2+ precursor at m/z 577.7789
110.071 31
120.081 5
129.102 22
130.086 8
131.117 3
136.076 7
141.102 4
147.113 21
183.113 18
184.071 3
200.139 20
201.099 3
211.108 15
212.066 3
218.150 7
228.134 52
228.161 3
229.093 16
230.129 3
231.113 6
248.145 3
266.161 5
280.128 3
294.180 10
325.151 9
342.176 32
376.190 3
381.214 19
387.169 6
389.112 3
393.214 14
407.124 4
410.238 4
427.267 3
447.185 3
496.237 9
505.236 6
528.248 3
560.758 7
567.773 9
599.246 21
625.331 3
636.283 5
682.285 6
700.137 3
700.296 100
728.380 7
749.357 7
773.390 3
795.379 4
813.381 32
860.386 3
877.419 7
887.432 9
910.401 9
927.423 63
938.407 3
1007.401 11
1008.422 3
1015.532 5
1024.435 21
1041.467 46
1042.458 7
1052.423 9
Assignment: INNITCDSFK (confidence 99%)
Modified residues: none; Chemical formula: C49H79N13O17S; Mass error: -0.4 ppm; Explained intensity: 68%; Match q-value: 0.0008; Protein's organism: Mus musculus; Observed mass: 1153.543 Da; Residues the ladder does not order: none
Assigned peaks: imm(F) 120.081; y1-18 129.102; y1-17 130.086; y1 147.113; a2 200.139; internal NN-28 201.099; b2-17 211.108; b2 228.134; internal NN 229.093; y2 294.180; b3-17 325.151; b3 342.176; y3 381.214; internal TCDS 407.124; y4 496.237; y5 599.246; y6-18 682.285; y6 700.296; y7 813.381; y8-17 910.401; y8 927.423; y9-17 1024.435; y9 1041.467

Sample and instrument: Species in the dataset: Homo sapiens and Mus musculus. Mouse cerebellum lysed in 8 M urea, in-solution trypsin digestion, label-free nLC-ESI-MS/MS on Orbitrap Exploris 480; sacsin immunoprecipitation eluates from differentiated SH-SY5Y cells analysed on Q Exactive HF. Conditions of this sample: strain: C57BL/6; material: cerebellum; genotype: wild type; extract: whole tissue lysate (8 M urea); method: Orbitrap Exploris 480. Peptides were generated by digestion with trypsin. The peptide ions were fragmented by HCD.